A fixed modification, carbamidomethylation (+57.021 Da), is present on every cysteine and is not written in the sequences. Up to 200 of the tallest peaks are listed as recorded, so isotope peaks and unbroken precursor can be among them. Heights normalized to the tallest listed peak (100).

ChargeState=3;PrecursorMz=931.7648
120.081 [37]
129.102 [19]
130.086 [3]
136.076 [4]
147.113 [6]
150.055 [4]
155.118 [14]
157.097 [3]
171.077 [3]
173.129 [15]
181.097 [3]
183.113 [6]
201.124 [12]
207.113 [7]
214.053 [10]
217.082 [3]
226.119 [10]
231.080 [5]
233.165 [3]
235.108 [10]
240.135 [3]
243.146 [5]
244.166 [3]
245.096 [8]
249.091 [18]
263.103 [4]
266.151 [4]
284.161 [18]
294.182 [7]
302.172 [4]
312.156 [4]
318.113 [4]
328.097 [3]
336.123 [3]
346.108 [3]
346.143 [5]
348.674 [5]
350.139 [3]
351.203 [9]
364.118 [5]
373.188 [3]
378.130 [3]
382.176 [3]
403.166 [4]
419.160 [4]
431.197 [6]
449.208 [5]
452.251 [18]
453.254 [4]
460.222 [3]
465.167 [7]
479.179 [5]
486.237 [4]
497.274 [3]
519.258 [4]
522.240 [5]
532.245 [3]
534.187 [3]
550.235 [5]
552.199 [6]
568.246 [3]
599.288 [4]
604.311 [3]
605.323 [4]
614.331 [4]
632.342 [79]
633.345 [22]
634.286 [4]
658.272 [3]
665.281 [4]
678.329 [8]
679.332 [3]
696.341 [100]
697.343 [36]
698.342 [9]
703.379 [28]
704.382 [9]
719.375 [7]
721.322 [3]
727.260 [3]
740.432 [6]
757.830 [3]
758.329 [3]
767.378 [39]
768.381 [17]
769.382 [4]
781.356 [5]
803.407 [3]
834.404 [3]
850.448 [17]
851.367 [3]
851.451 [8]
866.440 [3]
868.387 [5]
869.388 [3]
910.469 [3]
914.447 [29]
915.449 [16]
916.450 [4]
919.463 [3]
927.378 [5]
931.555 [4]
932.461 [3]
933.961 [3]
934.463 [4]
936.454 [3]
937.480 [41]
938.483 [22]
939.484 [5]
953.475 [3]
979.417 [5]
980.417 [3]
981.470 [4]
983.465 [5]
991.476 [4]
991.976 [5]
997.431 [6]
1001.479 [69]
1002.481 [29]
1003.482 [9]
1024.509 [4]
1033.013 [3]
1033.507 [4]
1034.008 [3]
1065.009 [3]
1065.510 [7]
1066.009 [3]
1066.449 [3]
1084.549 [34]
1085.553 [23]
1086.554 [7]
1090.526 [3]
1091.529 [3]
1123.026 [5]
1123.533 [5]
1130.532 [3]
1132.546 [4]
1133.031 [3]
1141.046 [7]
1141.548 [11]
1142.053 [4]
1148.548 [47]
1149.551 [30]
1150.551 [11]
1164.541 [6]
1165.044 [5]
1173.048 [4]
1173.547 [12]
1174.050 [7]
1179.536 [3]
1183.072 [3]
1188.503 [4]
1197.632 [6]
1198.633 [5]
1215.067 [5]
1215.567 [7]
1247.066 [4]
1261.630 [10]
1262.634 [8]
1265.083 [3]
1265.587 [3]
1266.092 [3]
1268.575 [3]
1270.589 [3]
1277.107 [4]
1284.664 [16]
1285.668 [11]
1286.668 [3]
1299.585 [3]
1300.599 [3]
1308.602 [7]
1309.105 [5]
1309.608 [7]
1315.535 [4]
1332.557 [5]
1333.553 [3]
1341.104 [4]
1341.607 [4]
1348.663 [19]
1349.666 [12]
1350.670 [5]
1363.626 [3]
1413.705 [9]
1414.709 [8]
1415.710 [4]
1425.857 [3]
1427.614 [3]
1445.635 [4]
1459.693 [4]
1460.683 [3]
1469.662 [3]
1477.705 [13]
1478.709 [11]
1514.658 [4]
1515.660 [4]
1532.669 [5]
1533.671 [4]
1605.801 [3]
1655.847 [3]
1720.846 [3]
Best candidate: ISTM(+15.99)TDFDFNKESLFSFAPM(+15.99)TGFK
Certainty: 99%
Cleavages seen: 20 of 23 | Neutral mass: 2792.273 Da | Stretches of unproven order: I1-S2, T5-D6, F9-N10
Peak labels: 120.081 is immonium F, 129.102 is y1-H2O, 130.086 is y1-NH3, 147.113 is y1, 173.129 is a2, 183.113 is b2-H2O, 201.124 is b2, 207.113 is int(FS-CO), 217.082 is int(TD), 231.080 is int(TM(+15.99)-H2O), 235.108 is int(FS), 243.146 is int(NK), 245.096 is int(PM(+15.99)), 249.091 is int(TM(+15.99)), 263.103 is int(DF), 284.161 is b3-H2O, 294.182 is y2, 302.172 is b3, 318.113 is int(STM(+15.99)-H2O), 336.123 is int(STM(+15.99)), 346.108 is int(M(+15.99)TD-H2O), 346.143 is int(PM(+15.99)T), 348.674 is y6(2+), 350.139 is int(TM(+15.99)T), 351.203 is y3, 364.118 is int(M(+15.99)TD), 378.130 is int(DFD), 382.176 is int(FSF), 403.166 is int(PM(+15.99)TG), 431.197 is b4-H2O, 449.208 is b4, 452.251 is y4, 453.254 is y4 13C, 465.167 is int(TM(+15.99)TD), 479.179 is int(TDFD), 519.258 is int(FNKE), 532.245 is b5-H2O, 550.235 is int(PM(+15.99)TGF), 599.288 is y5, 632.342 is y6-CH4SO, 633.345 is y6-CH4SO 13C, 665.281 is b6, 678.329 is y6-H2O, 679.332 is y6-H2O 13C, 696.341 is y6, 697.343 is y6 13C, 698.342 is y6 13C2, 703.379 is y7-CH4SO, 704.382 is y7-CH4SO 13C, 757.830 is b13-H2O(2+), 758.329 is b13-H2O(2+) 13C, 767.378 is y7, 768.381 is y7 13C, 769.382 is y7 13C2, 803.407 is y14(2+), 850.448 is y8-CH4SO, 851.451 is y8-CH4SO 13C, 914.447 is y8, 915.449 is y8 13C, 916.450 is y8 13C2, 927.378 is b8, 933.961 is y16(2+), 934.463 is y16(2+) 13C, 937.480 is y9-CH4SO, 938.483 is y9-CH4SO 13C, 939.484 is y9-CH4SO 13C2, 983.465 is y9-H2O, 991.476 is y17(2+), 991.976 is y17(2+) 13C, 1001.479 is y9, 1002.481 is y9 13C, 1003.482 is y9 13C2, 1033.013 is y18-CH4SO(2+), 1033.507 is y18-CH4SO(2+) 13C, 1034.008 is y18-CH4SO(2+) 13C2, 1065.009 is y18(2+), 1065.510 is y18(2+) 13C, 1066.009 is y18(2+) 13C2, 1084.549 is y10-CH4SO, 1085.553 is y10-CH4SO 13C, 1086.554 is y10-CH4SO 13C2, 1130.532 is y10-H2O, 1141.046 is y20-CH4SO(2+), 1141.548 is y20-CH4SO(2+) 13C, 1142.053 is y20-CH4SO(2+) 13C2, 1148.548 is y10, 1149.551 is y10 13C, 1150.551 is y10 13C2, 1164.541 is y20-NH3(2+), 1165.044 is y20-NH3(2+) 13C, 1173.048 is y20(2+), 1173.547 is y20(2+) 13C, 1174.050 is y20(2+) 13C2, 1197.632 is y11-CH4SO, 1198.633 is y11-CH4SO 13C, 1261.630 is y11, 1262.634 is y11 13C, 1284.664 is y12-CH4SO, 1285.668 is y12-CH4SO 13C, 1286.668 is y12-CH4SO 13C2, 1348.663 is y12, 1349.666 is y12 13C, 1350.670 is y12 13C2, 1413.705 is y13-CH4SO, 1414.709 is y13-CH4SO 13C, 1415.710 is y13-CH4SO 13C2, 1427.614 is b12-H2O, 1445.635 is b12, 1459.693 is y13-H2O, 1460.683 is y13-H2O 13C, 1477.705 is y13, 1478.709 is y13 13C, 1514.658 is b13-H2O, 1515.660 is b13-H2O 13C, 1532.669 is b13, 1533.671 is b13 13C, 1605.801 is y14, 1655.847 is y15-CH4SO

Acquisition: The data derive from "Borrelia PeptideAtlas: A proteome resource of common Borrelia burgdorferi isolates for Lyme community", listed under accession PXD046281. Species: Borreliella burgdorferi. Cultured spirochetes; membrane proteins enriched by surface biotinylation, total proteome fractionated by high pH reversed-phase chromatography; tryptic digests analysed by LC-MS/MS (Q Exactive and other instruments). Recorded for this sample: run type: fraction series; strain: B31-5A4; extract: total proteome, high pH reversed-phase fractionation; fraction: fraction 12.